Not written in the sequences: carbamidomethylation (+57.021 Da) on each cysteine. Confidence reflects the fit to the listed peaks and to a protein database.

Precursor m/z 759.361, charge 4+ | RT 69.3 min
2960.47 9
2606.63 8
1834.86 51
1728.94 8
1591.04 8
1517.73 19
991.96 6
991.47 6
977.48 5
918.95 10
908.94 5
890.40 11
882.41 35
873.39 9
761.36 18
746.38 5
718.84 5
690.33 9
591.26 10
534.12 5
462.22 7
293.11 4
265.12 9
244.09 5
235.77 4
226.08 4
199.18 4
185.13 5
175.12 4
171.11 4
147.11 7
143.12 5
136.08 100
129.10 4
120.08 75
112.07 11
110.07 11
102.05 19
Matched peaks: 102.05 (a1+), 110.07 (H immonium), 120.08 (F immonium), 129.10 (y1-H2O+), 136.08 (Y immonium), 143.12 (AV-CO internal), 147.11 (y1+), 171.11 (AV internal), 226.08 (b2-H2O+), 244.09 (b2+), 265.12 (YE-CO internal), 293.11 (YE internal), 462.22 (y4+), 591.26 (y5+), 690.33 (y6+), 718.84 (b12++), 761.36 (y7+), 873.39 (y8-NH3+), 882.41 (b15++), 890.40 (y8+), 908.94 (b16-H2O++), 991.47 (b17++), 1517.73 (b13-H2O+), 1834.86 (b16+)
Assignment: ENILHSM(+15.99)YPHPTVVEAFYEAVEDAEK [fairly high, 90%]
Monoisotopic mass: 3033.4066 Da
Intensity explained: 82%
Bond coverage: 11 of 25
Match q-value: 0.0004
Protein: Dihydrolipoyl dehydrogenase (lpdA, S5ZZX2)
Residues: 419-444
Neutral mass: 3033.415 Da

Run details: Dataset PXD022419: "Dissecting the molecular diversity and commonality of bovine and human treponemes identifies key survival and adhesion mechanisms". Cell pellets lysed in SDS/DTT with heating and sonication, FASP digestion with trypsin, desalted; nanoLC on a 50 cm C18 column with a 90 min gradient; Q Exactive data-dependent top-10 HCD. Sample details: organism: Treponema pedis; material: cell pellet. Digestion was done with trypsin. Recorded on Q Exactive.